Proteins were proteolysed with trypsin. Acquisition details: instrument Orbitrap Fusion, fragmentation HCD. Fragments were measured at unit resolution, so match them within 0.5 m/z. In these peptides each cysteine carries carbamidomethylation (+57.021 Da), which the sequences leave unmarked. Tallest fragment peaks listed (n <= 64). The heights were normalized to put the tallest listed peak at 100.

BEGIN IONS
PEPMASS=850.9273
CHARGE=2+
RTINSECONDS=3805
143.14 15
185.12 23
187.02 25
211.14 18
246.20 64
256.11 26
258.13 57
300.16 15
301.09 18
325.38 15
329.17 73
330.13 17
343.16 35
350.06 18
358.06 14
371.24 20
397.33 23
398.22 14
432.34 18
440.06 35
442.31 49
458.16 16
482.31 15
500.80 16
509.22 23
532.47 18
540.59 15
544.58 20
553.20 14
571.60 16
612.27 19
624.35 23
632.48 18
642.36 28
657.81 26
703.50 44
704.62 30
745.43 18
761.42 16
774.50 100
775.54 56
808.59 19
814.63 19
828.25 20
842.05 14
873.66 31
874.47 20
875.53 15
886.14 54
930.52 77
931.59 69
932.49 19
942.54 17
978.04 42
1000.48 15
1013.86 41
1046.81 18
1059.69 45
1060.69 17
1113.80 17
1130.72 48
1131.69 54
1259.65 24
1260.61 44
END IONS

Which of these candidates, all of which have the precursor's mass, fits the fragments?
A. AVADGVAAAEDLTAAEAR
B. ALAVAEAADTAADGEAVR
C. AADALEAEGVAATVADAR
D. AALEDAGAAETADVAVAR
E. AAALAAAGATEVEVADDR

C, which is AADALEAEGVAATVADAR. Matched ions (b and y): 2 for A, 2 for B, 17 for C, 7 for D and 6 for E.

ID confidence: confident, 99%
Peak identities: 143.14 -> b2 | 246.20 -> y2 | 258.13 -> b3 | 329.17 -> b4 | 432.34 -> y4 | 442.31 -> b5 | 624.35 -> b7-H2O | 632.48 -> y6 | 642.36 -> b7 | 703.50 -> y7 | 774.50 -> y8 | 775.54 -> y8 isotope | 842.05 -> parent-H2O++ | 873.66 -> y9 | 874.47 -> y9 isotope | 930.52 -> y10 | 1059.69 -> y11 | 1060.69 -> y11 isotope | 1130.72 -> y12 | 1259.65 -> y13